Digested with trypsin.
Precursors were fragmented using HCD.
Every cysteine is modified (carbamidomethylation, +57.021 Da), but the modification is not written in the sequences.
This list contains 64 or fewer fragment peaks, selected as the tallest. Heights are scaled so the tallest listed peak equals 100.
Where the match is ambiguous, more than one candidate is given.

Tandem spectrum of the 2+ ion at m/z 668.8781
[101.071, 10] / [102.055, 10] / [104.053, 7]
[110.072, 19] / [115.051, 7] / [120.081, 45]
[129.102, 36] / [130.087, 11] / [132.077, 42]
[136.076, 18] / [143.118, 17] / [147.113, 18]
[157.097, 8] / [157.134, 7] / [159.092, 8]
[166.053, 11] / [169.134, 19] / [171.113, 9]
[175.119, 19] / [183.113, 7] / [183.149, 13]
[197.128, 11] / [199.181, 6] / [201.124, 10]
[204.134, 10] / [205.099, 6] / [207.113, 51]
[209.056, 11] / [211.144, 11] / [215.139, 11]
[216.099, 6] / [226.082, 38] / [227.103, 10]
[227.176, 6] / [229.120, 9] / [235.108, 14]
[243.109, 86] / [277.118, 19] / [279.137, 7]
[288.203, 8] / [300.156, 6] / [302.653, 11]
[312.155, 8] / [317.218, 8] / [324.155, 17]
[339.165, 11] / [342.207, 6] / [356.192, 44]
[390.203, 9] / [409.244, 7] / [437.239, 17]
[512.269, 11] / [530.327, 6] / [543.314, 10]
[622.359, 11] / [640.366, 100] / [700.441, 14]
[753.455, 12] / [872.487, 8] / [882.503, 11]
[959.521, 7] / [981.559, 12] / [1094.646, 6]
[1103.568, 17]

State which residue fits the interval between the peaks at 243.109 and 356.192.
The spacing of 113.083 matches leucine or isoleucine (L/I), whose residue mass is 113.084.

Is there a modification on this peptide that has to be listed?
No modifications to list.

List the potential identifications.
1) NQLVELPPEIGK (99%)

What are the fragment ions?
147.11 [y1] | 204.13 [y2] | 317.22 [y3] | 543.31 [y5] | 640.37 [y6] | 753.46 [y7] | 981.56 [y9] | 1094.65 [y10] | 243.11 [b2] | 356.19 [b3] | 129.10 [y1-18] | 130.09 [y1-17] | 622.36 [y6-18] | 226.08 [b2-17] | 339.17 [b3-17] | 300.16 [int. EIG] | 324.16 [int. PPE] | 437.24 [int. ELPP] | 101.07 [Q immonium] | 102.06 [E immonium]
Probably mixed in: SFGSSGDGLIELR (2+), giving 175.12 [y1] | 235.11 [b2] | 288.20 [y2] | 530.33 [y4] | 872.49 [y8] | 959.52 [y9] | 1103.57 [y11]